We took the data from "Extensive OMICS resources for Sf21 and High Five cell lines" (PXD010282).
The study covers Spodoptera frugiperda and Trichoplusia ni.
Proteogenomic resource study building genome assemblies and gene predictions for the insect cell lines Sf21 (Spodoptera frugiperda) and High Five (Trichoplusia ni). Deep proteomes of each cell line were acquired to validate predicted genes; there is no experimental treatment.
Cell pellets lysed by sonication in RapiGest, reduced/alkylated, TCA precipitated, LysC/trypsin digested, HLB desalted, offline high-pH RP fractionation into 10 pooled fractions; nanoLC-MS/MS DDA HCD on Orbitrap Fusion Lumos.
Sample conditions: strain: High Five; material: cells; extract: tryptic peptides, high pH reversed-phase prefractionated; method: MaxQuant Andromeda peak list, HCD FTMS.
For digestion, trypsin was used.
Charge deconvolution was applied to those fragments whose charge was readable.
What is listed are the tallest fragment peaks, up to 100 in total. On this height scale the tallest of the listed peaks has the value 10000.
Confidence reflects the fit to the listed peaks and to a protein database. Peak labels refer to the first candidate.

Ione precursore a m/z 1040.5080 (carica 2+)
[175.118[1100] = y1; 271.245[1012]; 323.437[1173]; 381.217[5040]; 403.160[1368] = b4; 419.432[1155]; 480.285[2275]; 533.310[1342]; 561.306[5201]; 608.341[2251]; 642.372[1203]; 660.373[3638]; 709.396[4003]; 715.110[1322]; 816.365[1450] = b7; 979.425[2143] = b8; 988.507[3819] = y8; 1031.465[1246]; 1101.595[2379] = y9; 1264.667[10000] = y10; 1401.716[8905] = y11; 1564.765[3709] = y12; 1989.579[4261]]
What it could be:
  SSNNLYHYILQDNTIER - strong, 90%
PTMs: none
Formula: C90H138N26O31
Calculated monoisotopic mass: 2079.0021 Da
Precursor error: -0.3 ppm
Share of listed intensity explained: 50%
Backbone bonds with an ion: 7 of 16
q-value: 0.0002
Order not fixed by the main ion series: S1-N4, L10-E16